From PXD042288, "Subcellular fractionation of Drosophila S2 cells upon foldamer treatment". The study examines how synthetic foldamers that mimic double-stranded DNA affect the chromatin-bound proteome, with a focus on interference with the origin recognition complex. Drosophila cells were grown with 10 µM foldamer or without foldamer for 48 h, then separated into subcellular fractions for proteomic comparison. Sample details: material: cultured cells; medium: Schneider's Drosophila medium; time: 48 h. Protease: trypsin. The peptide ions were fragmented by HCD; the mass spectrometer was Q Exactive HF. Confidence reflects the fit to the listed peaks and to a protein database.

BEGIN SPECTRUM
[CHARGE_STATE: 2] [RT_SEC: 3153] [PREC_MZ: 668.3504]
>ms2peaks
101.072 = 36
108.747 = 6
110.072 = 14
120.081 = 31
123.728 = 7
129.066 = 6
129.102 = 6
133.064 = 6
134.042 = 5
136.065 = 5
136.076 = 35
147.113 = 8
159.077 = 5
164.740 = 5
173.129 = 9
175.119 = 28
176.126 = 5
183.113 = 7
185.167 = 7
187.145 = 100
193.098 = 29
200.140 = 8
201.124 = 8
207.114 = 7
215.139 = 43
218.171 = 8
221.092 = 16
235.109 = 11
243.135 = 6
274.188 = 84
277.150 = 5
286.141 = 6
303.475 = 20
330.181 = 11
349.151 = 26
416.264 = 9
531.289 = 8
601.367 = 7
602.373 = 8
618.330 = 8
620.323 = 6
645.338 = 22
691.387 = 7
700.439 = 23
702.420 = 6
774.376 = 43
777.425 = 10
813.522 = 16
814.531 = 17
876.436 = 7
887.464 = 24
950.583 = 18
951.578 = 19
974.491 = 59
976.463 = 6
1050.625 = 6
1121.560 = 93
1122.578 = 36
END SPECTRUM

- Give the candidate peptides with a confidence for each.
  TIFSLENDLQR (confidence 99%)

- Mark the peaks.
  immonium Q 101.07; immonium F 120.08; internal SL-CO 173.13; y1+ 175.12; internal SL-H2O 183.11; a2+ 187.15; internal SL 201.12; internal FS-CO 207.11; b2+ 215.14; internal FS 235.11; internal LE 243.14; y3+ 416.26; y4+ 531.29; y5+ 645.34; y6+ 774.38; y7+ 887.46; y8+ 974.49; y9+ 1121.56
Apparently also in the isolation window: GYQVATGGTDVHLVLVDVR (3+, m/z 667.03): b2+ 221.09; y2+ 274.19; b3+ 349.15; y5+ 601.37; y6+ 700.44; y7+ 813.52; y8+ 950.58